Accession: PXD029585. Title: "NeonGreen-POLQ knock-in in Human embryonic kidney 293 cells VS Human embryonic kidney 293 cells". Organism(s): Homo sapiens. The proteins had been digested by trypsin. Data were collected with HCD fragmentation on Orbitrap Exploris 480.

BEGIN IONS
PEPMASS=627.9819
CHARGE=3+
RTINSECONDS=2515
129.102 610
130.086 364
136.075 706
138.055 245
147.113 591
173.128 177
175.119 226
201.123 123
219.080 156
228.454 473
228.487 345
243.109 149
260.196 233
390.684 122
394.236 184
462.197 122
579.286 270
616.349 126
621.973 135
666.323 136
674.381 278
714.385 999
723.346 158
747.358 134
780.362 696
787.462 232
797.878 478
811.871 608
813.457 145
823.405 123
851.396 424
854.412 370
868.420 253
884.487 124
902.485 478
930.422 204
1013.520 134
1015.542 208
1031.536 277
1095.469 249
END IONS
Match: SRTAYSGGAEDLERELK
Match confidence: 0.99
Elemental formula: C78H128N24O30
Cleavages seen: 11 of 16
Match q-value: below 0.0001
Protein: RNA-binding motif protein, X-linked 2 (RBMX2, Q9Y388)
Residues: 227-243
Organism: Homo sapiens
Stretches of unproven order: S1-Y5, E13-R14
Ions assigned: [(147.11, "y_1"), (260.20, "y_2"), (674.38, "y_5"), (787.46, "y_6"), (394.24, "y_6²⁺"), (902.49, "y_7"), (1031.54, "y_8"), (579.29, "b_5"), (666.32, "b_6"), (723.35, "b_7"), (780.36, "b_8"), (390.68, "b_8²⁺"), (851.40, "b_9"), (1095.47, "b_11"), (747.36, "b_14²⁺"), (811.87, "b_15²⁺"), (868.42, "b_16²⁺"), (129.10, "y_1-H2O"), (130.09, "y_1-NH3"), (884.49, "y_7-H2O"), (1013.52, "y_8-H2O"), (823.41, "a_9"), (621.97, "p-H2O³⁺"), (136.08, "imm(Y)")]